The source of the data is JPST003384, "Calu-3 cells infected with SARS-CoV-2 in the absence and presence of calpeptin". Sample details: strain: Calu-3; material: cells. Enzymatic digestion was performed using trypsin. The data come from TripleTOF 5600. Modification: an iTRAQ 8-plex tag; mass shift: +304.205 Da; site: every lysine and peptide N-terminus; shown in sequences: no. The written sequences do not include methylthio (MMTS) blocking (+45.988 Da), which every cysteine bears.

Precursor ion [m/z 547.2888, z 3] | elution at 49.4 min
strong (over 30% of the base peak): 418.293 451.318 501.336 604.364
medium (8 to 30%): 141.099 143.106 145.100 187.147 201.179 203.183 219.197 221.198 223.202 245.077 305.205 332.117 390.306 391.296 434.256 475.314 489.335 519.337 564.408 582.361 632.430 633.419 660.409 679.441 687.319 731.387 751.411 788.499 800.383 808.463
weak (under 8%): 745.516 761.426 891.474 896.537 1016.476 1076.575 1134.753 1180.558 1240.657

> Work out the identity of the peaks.
390.306: a1
418.293: b1
451.318: y1
489.335: b2
582.361: y2
604.364: b3
808.463: b5
891.474: b6-H2O

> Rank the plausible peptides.
1. LADFGTCMK	99%